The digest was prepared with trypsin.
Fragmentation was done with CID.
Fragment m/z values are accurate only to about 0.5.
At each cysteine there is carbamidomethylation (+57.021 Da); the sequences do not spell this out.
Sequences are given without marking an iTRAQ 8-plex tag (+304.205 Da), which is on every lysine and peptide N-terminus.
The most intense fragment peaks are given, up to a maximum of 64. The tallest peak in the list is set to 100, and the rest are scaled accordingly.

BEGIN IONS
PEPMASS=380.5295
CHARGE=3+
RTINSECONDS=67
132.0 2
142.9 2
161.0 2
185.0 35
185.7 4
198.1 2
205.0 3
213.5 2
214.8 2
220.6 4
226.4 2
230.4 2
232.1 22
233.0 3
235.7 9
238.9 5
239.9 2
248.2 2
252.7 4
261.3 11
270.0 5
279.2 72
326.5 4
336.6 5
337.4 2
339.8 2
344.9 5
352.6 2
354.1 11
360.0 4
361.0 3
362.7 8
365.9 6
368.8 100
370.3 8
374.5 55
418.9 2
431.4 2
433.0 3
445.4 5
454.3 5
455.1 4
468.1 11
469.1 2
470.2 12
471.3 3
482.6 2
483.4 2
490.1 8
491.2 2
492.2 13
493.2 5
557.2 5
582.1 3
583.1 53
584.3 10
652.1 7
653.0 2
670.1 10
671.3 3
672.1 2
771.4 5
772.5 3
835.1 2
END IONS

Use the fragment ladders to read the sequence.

The 3+ precursor ion, m/z 380.5295, has neutral mass 1138.567 Da.

For the y series, read from the C-terminus and start from water plus a proton (19.018):
y2 232.1: +213.1 = maybe G + R, or N + V; order not shown
y3 368.8: +136.7 = H
y4 470.2: +101.4 = T
y5 557.2: +87.0 = S
MH+ - last y ion: 582.4 = maybe D + Y, or F + M, or M + M(+15.99), after taking off the terminal +304.21; order not shown

With a proton (1.007) as the starting point, the b ladder from the N-terminus reads:
b1 468.1: +467.1 = Y with the terminal +304.21
b2 583.1: +115.0 = D
b3 670.1: +87.0 = S
b4 771.4: +101.3 = T
Difference between MH+ less water and the last b ion: 350.2 = a gap (residues unknown)

These singly charged ions give only part of the sequence: YDSTH{213.1}.

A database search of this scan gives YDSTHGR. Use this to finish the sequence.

- GR: calculated 213.123, observed 213.1
Total: 1138.567 Da calculated, 1138.567 Da from the precursor.

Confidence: 0.99
Fragment annotation:
232.1: y2
368.8: y3
185.0: y3++
470.2: y4
235.7: y4++
557.2: y5
279.2: y5++
336.6: y6++
468.1: b1
583.1: b2
670.1: b3
771.4: b4
374.5: precursor-H2O+++
469.1: b1 isotope
471.3: y4 isotope
584.3: b2 isotope
671.3: b3 isotope
772.5: b4 isotope